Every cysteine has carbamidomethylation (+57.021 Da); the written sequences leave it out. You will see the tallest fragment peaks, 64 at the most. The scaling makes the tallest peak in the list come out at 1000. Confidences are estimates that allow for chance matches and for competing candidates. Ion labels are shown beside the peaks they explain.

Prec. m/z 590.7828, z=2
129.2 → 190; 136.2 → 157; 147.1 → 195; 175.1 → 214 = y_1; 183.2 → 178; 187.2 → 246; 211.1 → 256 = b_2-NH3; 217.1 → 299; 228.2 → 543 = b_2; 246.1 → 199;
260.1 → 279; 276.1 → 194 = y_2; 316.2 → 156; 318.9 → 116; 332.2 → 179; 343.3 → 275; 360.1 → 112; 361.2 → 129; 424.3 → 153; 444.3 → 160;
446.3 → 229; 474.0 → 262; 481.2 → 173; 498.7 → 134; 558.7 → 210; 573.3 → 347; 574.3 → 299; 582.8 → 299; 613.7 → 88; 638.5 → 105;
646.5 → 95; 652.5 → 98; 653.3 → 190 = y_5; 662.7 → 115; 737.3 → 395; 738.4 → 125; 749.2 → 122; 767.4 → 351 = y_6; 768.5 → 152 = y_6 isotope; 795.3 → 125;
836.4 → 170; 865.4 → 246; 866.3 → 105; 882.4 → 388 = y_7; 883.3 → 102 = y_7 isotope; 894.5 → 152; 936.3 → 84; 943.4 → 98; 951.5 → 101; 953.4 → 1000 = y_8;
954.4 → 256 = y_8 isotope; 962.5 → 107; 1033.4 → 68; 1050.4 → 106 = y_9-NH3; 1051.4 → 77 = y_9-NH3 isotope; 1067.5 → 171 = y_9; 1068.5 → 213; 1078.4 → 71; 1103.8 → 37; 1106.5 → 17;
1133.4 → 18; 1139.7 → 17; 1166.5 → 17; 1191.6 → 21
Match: LNADNTEFTR (confident, 99%)
PTMs: none | Calculated monoisotopic mass: 1179.5520 Da | Mass error: -0.8 ppm | Bonds covered: 7 of 9 | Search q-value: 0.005 | Organism: Danio rerio | Neutral mass: 1179.551 Da | Order taken from the database: T6-F8

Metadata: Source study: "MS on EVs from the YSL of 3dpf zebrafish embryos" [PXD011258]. The origin of the sample is Danio rerio. The sample: material: extracellular vesicles. Proteolysis: trypsin. The instrument in this experiment was LTQ Orbitrap; ions were fragmented by HCD. Fragment tolerance: 0.5 m/z.